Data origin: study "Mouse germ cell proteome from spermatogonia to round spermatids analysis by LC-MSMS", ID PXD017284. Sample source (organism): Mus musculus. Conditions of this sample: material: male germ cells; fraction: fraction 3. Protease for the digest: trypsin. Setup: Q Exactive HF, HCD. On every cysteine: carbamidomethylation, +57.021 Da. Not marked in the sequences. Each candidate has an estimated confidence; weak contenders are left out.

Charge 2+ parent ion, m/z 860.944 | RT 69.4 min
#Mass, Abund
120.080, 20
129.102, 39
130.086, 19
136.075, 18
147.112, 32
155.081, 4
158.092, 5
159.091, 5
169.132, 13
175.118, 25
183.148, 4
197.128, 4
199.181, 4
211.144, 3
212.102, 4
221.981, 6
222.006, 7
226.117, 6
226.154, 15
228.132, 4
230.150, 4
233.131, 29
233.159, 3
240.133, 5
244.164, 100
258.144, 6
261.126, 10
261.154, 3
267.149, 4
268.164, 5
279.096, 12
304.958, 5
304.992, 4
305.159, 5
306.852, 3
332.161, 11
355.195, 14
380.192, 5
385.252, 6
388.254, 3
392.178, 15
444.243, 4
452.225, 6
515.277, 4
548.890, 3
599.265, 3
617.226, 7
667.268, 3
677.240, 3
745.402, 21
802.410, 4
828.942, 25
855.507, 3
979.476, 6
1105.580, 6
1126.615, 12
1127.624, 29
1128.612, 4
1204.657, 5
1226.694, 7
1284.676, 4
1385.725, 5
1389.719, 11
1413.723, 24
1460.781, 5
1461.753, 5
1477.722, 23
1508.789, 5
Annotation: y1 +K at 147.112 | y2 +P at 244.164 | y4 +AE at 444.243 | y5 +A at 515.277 | y10 at 1105.580 | y11 +V at 1204.657 | y13 +GQ at 1389.719 | y14 +A at 1460.781 | b2 +M[Oxidation]I at 261.126 | b3 +A at 332.161 | b9 at 979.476 | b14 at 1477.722 | y1-H2O at 129.102 | y1-NH3 at 130.086 | y2-H2O at 226.154 | y3-H2O at 355.195 | b2-CH4SO at 197.128 | b3-CH4SO at 268.164 | b14-CH4SO at 1413.723 | a2 at 233.131 | prec-CH4SO 2+ at 828.942
Best candidate: M[Oxidation]IAGQVLDINLAAEPK plus a sodium ion in place of a proton (+21.982 Da), site not determined (prob. 90%)
Source protein: Heterogeneous nuclear ribonucleoproteins C1/C2 (Hnrnpc, Q9Z204)
Position in protein: 74-89
Observed mass: 1719.873 Da